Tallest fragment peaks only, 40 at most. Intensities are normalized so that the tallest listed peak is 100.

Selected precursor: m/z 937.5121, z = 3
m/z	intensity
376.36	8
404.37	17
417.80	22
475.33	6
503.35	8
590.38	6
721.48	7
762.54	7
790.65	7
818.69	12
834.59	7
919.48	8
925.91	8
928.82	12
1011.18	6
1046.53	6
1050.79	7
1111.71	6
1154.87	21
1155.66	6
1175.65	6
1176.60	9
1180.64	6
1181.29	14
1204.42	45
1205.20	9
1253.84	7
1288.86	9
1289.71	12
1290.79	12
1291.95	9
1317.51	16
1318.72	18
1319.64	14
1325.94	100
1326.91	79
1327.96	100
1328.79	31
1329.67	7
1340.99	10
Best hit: [TMTpro]-VVSSLQQEIWEEEDLNRK[TMTpro], near certain
Modifications: a TMTpro tag on the N-terminus and a TMTpro tag on K18
Elemental formula: C111[13C]14H202N28[15N]4O40
Calculated monoisotopic mass: 2809.5107 Da
Mass error: +1.3 ppm
Bonds covered: 9 of 17
Precursor neutral mass: 2809.514 Da
Order not shown by the fragments: S3-L5, W10-D14, N16-R17
Ions assigned:
721.48: y(3)+
834.59: y(4)+
417.80: y(4)++
818.69: y(10)++
1011.18: y(13)++
1154.87: y(16)++
1204.42: y(17)++
404.37: b(1)+
503.35: b(2)+
790.65: b(5)+
1046.53: b(7)+
1175.65: b(8)+
1288.86: b(9)+
1180.64: b(17)++
1318.72: y(8)-H2O+
376.36: a(1)+
1319.64: y(8)-H2O+ isotope

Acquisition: The material is from Homo sapiens. Sample details: strain: neuroblastoma cell line expressing inducible ALK-BirA*; material: cells; extract: streptavidin pull-down of biotinylated proteins. The digesting enzyme was trypsin. The instrument was Orbitrap Fusion Lumos, and the fragmentation method was CID. The fragment scans are low resolution (about ±0.5 m/z).